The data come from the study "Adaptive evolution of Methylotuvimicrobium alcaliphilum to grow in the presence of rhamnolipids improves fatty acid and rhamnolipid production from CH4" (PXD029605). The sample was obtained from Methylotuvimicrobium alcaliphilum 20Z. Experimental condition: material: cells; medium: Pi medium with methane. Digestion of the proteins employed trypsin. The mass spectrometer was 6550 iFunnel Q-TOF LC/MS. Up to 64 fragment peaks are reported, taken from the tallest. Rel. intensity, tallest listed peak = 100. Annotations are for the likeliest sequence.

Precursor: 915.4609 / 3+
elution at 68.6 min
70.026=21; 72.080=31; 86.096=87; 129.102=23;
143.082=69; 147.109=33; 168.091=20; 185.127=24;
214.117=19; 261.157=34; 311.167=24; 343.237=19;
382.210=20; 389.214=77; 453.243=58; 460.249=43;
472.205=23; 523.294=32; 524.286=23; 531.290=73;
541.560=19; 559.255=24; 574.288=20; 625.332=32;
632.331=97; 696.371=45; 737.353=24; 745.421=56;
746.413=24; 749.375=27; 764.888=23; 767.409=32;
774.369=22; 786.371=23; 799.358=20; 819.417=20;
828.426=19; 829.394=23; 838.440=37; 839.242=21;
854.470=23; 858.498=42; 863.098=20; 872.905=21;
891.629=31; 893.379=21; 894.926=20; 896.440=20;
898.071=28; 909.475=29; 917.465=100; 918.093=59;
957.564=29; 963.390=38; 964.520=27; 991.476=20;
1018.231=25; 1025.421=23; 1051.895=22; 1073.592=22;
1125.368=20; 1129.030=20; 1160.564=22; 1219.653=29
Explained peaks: 261.157 is y2 +NK | 389.214 is y4 +GA | 460.249 is y5 +A | 531.290 is y6 +A | 632.331 is y7 +T | 745.421 is y8 +L | 858.498 is y9 +I | 957.564 is y10 +V | 1219.653 is y12 +FD | 143.082 is b2 +AA | 214.117 is b3 +A | 311.167 is b4 +P | 382.210 is b5 +A | 453.243 is b6 +A | 524.286 is b7 +A | 625.332 is b8 +T | 696.371 is b9 +A | 767.409 is b10 +A | 838.440 is b11 +A | 909.475 is b12 +A | 129.102 is y1-H2O | 72.080 is imm. V | 86.096 is imm. L/I
Best candidate: AAAPAAATAAAAEEQTEFDVILTAAGANK
Estimated confidence: 0.99
Elemental formula: C118H190N32O43; Theoretical neutral mass: 2743.3665 Da; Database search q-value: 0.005; Protein: Large ribosomal subunit protein bL12 (rplL, G4STM6); Residues: 39-67; Residues the ladder does not order: E13-E17, F18-D19, G26-A27, N28-K29